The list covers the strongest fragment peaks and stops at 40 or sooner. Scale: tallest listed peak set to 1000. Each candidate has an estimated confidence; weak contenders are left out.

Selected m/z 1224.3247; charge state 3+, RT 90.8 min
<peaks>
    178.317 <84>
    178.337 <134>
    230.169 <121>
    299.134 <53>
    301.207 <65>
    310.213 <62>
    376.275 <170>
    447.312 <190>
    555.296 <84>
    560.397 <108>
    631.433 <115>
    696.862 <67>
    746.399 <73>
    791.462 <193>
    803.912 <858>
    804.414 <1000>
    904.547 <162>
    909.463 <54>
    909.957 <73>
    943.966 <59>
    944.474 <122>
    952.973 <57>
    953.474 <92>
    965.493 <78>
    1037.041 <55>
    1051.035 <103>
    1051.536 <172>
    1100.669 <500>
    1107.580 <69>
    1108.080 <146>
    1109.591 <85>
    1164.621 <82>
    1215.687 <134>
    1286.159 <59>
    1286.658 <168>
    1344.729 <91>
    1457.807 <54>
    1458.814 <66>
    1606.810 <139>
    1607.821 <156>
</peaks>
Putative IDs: {"(tmt)-ALGSHREEPWVDPNSPVLLEDPVLC(cam)ALAK(tmt)": "near certain"}
Explained intensity: 93%; Bond coverage: 18 of 28; Termini: one end was not made by the enzyme
Assigned peaks:
230.169	tag ion
299.134	int PNS
301.207	b1+
310.213	int PVL
376.275	y1+
447.312	y2+
555.296	b8++
560.397	y3+
631.433	y4+
696.862	b10++
746.399	b11++
791.462	y5+
803.912	b12++
804.414	b12++ isotope
904.547	y6+
909.463	b14++
909.957	b14++ isotope
943.966	b15-H2O++
944.474	b15-H2O++ isotope
952.973	b15++
953.474	b15++ isotope
1051.035	b17++
1051.536	b17++ isotope
1100.669	y8+
1107.580	b18++
1108.080	b18++ isotope
1109.591	b8+
1215.687	y9+
1286.159	b21++
1286.658	b21++ isotope
1344.729	y10+
1457.807	y11+
1458.814	y11+ isotope
1606.810	b12+
1607.821	b12+ isotope

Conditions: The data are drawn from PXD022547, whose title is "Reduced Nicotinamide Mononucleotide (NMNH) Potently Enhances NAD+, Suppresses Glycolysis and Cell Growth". Sample origin: Homo sapiens. Sample details: material: cultured cells. Digestion was done with trypsin. Instrument = Orbitrap Fusion Lumos; fragmentation = HCD.